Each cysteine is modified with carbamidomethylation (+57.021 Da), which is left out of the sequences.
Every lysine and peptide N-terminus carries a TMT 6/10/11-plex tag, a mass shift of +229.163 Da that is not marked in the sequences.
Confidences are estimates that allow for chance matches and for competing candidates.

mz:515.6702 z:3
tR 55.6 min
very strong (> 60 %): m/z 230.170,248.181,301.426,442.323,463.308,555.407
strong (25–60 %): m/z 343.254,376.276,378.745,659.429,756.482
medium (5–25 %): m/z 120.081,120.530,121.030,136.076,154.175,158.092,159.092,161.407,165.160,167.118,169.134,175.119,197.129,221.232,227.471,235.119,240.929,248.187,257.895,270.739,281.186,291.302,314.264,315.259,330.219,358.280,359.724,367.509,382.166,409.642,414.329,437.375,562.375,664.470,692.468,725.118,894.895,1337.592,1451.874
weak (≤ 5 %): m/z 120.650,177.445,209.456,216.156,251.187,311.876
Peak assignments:
m/z 376.276: y1 +K
m/z 463.308: y2 +S
m/z 562.375: y3 +V
m/z 659.429: y4 +P
m/z 330.219: y4++
m/z 756.482: y5 +P
m/z 378.745: y5++
m/z 343.254: b1 +L
m/z 442.323: b2 +V
m/z 555.407: b3 +L
m/z 692.468: b4 +H
m/z 315.259: a1
m/z 414.329: a2
m/z 664.470: a4
m/z 169.134: internal PV-CO
m/z 197.129: internal PV
m/z 235.119: internal HP
m/z 230.170: cleaved tag
Top hit: LVLHPPPVSK
Reliability: 99%
Theoretical neutral mass: 1543.9856 Da
Precursor error: +2.1 ppm
Backbone bonds with an ion: 9 of 9
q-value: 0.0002
Source protein: E3 ubiquitin-protein ligase DTX4 (Dtx4, Q6PDK8)
Measured neutral mass: 1543.989 Da

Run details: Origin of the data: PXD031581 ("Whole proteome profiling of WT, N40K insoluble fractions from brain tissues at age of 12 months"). Sample: Mus musculus. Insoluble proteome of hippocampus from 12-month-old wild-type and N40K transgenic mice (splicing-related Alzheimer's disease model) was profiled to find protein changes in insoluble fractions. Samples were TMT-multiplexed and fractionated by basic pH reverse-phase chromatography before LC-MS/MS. Experimental condition: run type: fraction series; material: hippocampus; time: 12 months of age; extract: RIPA-insoluble fraction (8 M urea, 2% SDS); tmt mix: wild type and N40K transgenic; fraction: 35. Proteolysis was carried out with trypsin. Instrument used: Q Exactive HF. Fragmentation used: HCD.